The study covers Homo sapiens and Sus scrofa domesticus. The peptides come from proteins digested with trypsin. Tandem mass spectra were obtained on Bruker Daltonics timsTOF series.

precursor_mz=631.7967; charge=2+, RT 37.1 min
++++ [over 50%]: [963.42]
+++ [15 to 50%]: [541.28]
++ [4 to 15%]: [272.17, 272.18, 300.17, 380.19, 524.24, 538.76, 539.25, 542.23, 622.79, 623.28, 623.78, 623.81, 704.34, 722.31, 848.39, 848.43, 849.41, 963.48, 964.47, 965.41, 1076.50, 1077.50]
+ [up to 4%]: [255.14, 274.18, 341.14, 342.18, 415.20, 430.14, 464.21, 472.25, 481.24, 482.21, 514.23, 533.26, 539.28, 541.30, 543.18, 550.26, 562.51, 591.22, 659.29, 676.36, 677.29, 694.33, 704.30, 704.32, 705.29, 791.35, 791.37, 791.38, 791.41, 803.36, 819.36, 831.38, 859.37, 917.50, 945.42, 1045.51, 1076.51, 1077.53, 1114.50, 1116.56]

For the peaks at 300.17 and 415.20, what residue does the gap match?
A residue mass of 115.03, that of aspartate (D), matches the observed gap of 115.03.

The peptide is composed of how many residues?
11 residues long.

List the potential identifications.
WIDGSYPGPDR
How sure: probable, 95%

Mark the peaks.
541.28 (y5); 704.34 (y6); 791.37 (y7); 848.39 (y8); 963.42 (y9); 482.21 (y9^2+); 1076.50 (y10); 538.76 (y10^2+); 300.17 (b2); 415.20 (b3); 722.31 (b6); 819.36 (b7); 524.24 (y5-NH3); 831.38 (y8-NH3); 945.42 (y9-H2O); 704.30 (b6-H2O); 272.17 (a2); 622.79 (parent-H2O^2+); 623.28 (parent-NH3^2+)

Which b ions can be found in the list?
b2, b3, b6 and b7.

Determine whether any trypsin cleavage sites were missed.
No, none.

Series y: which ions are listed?
y5, y6, y7, y8, y9 and y10.